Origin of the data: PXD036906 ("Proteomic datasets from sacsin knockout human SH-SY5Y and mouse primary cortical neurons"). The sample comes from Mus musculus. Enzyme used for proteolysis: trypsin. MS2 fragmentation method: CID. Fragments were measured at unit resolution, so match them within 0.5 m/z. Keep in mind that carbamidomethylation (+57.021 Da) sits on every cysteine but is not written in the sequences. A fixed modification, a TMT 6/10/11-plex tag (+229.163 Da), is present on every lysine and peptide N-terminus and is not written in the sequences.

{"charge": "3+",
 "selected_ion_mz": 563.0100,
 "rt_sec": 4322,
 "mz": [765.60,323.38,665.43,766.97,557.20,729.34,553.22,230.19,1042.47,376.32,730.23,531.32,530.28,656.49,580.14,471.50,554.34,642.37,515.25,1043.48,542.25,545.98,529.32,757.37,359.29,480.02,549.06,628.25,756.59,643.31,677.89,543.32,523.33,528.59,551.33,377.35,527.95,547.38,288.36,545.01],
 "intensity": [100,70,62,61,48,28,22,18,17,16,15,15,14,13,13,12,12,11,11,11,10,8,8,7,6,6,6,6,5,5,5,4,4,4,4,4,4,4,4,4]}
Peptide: EGILSPSELRK
Probability correct: 99%
Not ruled out: none
Mods: only the fixed ones
Theoretical neutral mass: 1686.0082 Da
Error: +0.0 ppm
Backbone bonds with an ion: 5 of 10
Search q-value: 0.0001
From protein: Rho guanine nucleotide exchange factor 12 (Arhgef12, Q8R4H2)
Species: Mus musculus
Measured neutral mass: 1686.008 Da
Residues the ladder does not order: E1-I3, P6-E8, L9-R10
Fragment matches:
376.32,y(1)
323.38,y(3)(2+)
480.02,y(6)(2+)
523.33,y(7)(2+)
580.14,y(8)(2+)
529.32,b(3)
642.37,b(4)
729.34,b(5)
1042.47,b(8)
656.49,b(10)(2+)
515.25,y(2)-NH3
756.59,y(4)-H2O
757.37,y(4)-NH3
557.20,precursor-H2O(3+)
377.35,y(1) iso1
643.31,b(4) iso1
730.23,b(5) iso1
1043.48,b(8) iso1